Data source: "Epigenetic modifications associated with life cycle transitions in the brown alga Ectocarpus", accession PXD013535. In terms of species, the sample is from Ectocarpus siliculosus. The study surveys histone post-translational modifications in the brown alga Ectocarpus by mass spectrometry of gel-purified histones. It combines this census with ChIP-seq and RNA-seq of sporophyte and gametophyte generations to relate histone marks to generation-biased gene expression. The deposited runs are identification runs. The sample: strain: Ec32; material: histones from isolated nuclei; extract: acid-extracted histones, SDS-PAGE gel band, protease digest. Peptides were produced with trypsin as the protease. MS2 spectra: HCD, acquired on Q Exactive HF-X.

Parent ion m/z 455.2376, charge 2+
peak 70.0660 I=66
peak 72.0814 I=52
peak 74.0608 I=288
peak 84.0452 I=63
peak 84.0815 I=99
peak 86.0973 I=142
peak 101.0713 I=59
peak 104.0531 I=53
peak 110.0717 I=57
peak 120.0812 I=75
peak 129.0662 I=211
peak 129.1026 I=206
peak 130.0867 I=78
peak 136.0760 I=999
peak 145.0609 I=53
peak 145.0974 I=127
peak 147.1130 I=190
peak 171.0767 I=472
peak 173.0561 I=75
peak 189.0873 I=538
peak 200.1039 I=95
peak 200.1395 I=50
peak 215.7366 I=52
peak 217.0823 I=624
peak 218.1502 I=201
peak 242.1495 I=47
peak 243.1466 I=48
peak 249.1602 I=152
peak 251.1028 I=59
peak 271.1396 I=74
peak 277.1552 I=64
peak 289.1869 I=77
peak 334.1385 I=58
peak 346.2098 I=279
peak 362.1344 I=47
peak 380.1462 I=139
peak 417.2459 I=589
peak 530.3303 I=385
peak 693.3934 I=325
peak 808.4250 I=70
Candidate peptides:
1) TDYLAGAAK	0.99
Mods: none; Chemical formula: C40H64N10O14; Monoisotopic mass: 908.4603 Da; Share of listed intensity explained: 82%; Backbone bonds with an ion: 8 of 8; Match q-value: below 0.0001; Taxon: Ectocarpus siliculosus
Fragment assignments:
136.0760  immonium Y
217.0823  b2
417.2459  y5
189.0873  a2
530.3303  y6
693.3934  y7
74.0608  a1
346.2098  y4
129.0662  int. AG
129.1026  y1-18
218.1502  y2
147.1130  y1
249.1602  int. YL-28
86.0973  immonium L/I
380.1462  b3
84.0815  immonium K-17
200.1039  int. AGA
130.0867  y1-17
289.1869  y3
271.1396  int. AGAA
808.4250  y8
277.1552  int. YL
101.0713  int. AG-28
200.1395  y2-18
242.1495  int. LAG
362.1344  b3-18